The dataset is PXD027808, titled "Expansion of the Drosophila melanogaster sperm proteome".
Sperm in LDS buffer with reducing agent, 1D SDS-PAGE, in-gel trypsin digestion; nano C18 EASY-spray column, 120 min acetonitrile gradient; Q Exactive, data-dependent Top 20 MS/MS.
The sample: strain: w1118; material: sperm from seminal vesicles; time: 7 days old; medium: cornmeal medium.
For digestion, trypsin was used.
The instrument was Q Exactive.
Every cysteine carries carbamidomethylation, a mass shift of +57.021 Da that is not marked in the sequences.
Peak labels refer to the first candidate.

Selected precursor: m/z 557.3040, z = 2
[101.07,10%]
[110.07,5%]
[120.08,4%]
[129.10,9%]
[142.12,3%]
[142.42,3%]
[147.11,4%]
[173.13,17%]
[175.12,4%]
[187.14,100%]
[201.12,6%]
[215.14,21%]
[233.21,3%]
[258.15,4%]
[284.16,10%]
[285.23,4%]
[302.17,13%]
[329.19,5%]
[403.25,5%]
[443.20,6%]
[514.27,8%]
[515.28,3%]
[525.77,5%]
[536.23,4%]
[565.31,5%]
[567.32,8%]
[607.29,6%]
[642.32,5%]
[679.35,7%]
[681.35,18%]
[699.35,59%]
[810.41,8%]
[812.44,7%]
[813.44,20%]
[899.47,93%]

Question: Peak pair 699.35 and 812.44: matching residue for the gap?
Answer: Taking the difference yields 113.09, in agreement with leucine or isoleucine (L/I), residue mass 113.08.

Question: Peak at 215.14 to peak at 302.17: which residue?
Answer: Spacing 87.03 -> serine (S), residue mass 87.03.

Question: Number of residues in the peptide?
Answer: A total of 11 residues.

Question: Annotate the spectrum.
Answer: y1 (175.12), y3 (329.19), y5 (514.27), y7 (699.35), y8 (812.44), y9 (899.47), b2 (215.14), b3 (302.17), b3-H2O (284.16), a2 (187.14), int. IS-CO (173.13), int. IS (201.12), int. SLG (258.15), imm(Q) (101.07)

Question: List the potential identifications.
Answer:
1. TISLGQGQGPR [firm, 99%]

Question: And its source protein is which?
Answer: Dynein, axonemal, heavy chain 3, isoform D (Dnah3, Q9VZ77), residues 3800 to 3810.